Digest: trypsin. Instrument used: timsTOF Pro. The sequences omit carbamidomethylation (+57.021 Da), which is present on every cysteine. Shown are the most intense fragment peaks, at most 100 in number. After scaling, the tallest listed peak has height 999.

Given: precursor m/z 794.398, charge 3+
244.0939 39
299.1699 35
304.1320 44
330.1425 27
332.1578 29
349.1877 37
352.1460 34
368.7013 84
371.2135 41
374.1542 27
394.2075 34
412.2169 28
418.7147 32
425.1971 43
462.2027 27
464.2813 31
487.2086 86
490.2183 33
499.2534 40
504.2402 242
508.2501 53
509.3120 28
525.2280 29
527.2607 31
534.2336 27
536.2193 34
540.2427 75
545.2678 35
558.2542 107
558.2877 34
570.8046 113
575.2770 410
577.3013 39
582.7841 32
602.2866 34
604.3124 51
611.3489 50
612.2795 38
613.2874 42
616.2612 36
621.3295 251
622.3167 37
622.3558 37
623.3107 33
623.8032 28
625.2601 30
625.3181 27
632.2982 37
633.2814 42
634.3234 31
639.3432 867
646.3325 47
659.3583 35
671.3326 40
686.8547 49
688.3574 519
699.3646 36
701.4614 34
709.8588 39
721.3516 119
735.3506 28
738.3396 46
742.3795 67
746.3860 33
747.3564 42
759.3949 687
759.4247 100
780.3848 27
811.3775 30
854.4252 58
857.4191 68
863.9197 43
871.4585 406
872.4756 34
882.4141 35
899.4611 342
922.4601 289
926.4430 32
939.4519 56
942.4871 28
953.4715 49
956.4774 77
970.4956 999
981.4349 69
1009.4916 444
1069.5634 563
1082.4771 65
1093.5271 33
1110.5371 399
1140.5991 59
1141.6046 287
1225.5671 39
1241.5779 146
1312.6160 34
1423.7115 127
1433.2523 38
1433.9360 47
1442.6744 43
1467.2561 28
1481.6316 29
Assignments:
* 504.2402 = y4+
* 575.2770 = y5+ +A
* 688.3574 = y6+ +L
* 759.3949 = y7+ +A
* 922.4601 = y8+ +Y
* 1009.4916 = y9+ +S
* 1110.5371 = y10+ +T
* 1241.5779 = y11+ +M
* 1312.6160 = y12+ +A
* 639.3432 = b6+
* 899.4611 = b8+ +PY
* 970.4956 = b9+ +A
* 1069.5634 = b10+ +V
* 1140.5991 = b11+ +A
* 487.2086 = y4-NH3+
* 558.2542 = y5-NH3+
* 671.3326 = y6-NH3+
* 621.3295 = b6-H2O+
* 622.3167 = b6-NH3+
* 953.4715 = b9-NH3+
* 611.3489 = a6+
* 871.4585 = a8+
* 244.0939 = int NE
* 299.1699 = int LAN
* 304.1320 = int AMT
* 332.1578 = int PYA
* 352.1460 = int TSY
* 412.2169 = int PNLS
* 623.3107 = int PNLSNP
Likeliest peptide: LPNLSNPYAVAMTSYALANENK (confidence 0.98)
Modified residues: none | Share of listed intensity explained: 68% | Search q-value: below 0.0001